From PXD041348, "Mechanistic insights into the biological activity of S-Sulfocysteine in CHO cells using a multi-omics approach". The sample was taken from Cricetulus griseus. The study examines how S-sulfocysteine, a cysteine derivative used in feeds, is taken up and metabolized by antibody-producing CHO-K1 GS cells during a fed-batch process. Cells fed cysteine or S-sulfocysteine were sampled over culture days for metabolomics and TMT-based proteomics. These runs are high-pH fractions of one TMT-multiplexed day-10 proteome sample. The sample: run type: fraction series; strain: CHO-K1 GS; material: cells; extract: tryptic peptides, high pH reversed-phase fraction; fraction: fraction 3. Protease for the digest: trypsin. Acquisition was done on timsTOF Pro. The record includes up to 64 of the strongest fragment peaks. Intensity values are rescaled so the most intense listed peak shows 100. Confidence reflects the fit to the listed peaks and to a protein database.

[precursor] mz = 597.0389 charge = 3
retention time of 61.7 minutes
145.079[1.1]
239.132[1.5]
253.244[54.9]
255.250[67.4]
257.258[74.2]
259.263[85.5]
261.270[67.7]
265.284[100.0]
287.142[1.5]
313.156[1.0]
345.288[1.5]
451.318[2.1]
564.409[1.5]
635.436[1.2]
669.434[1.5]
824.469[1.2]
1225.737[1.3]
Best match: (+304.21)-SK(+304.21)NDTALK(+304.21)
ID confidence: 0.90
Mods: a TMTpro tag on the N-terminus, a TMTpro tag on K2 and a TMTpro tag on K8 | Monoisotopic mass: 1788.0927 Da | Mass error: +1.2 ppm | Backbone bonds with an ion: 3 of 7 | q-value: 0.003 | Order not fixed by the main ion series: S1-T5
Assigned peaks: 451.318: y1, 564.409: y2, 635.436: y3